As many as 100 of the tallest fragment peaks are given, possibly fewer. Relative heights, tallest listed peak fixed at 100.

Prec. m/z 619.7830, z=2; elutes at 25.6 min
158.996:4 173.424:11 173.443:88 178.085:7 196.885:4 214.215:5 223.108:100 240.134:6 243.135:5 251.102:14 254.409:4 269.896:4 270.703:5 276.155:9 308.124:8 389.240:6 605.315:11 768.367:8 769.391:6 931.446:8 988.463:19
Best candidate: SYGYYSELEK (prob. 99%)
Modifications: none | Chemical formula: C57H79N11O20 | Monoisotopic mass: 1237.5503 Da | Matched intensity: 54% | Bonds covered: 5 of 9 | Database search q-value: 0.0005 | Source protein: Metallo-hydrolase/oxidoreductase (CD630_06920, Q189N7) | Protein positions: 248-257 | Observed mass: 1237.551 Da
Fragment ions: y2 = 276.155 | y3 = 389.240 | y5 = 605.315 | y7 = 931.446 | y8 = 988.463 | b2 = 251.102 | b3 = 308.124 | a2 = 223.108 | internal EL = 243.135

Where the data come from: The specimen is from Clostridioides difficile 630. Conditions of this sample: strain: 630; material: cell lysate; extract: RNA-bait pull-down eluate (streptavidin beads). Digested with trypsin. Acquisition details: instrument Orbitrap Fusion, fragmentation HCD.